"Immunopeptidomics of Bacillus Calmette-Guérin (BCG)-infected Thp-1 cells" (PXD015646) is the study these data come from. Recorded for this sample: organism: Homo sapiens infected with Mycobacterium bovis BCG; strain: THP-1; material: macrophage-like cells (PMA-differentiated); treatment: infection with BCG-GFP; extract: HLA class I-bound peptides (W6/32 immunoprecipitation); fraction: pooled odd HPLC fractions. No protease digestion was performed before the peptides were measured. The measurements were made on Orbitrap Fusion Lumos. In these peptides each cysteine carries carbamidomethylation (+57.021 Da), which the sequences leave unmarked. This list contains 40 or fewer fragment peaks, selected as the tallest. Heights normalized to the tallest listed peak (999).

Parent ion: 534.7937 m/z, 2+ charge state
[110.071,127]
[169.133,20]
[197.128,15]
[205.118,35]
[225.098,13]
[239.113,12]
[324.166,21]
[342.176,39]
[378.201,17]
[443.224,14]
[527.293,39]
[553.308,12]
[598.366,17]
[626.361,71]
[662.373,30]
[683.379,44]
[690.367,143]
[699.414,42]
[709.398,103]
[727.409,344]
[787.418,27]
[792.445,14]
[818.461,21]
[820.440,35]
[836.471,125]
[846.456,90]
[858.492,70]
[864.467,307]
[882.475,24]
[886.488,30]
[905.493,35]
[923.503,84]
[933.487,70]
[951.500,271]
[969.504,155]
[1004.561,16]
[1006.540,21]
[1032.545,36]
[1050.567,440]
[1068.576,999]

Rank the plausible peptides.
  RLQEVTHSV: 99%

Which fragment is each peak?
{"immonium H": 110.071, "y2+": 205.118, "y3-H2O+": 324.166, "y3+": 342.176, "y4+": 443.224, "b4+": 527.293, "a5+": 598.366, "b5+": 626.361, "a6+": 699.414, "b6-H2O+": 709.398, "b6+": 727.409, "a7+": 836.471, "b7-H2O+": 846.456, "b7+": 864.467, "a8+": 923.503, "b8-H2O+": 933.487, "b8+": 951.500, "p+": 1068.576}

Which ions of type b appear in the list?
b4, b5, b6, b7 and b8.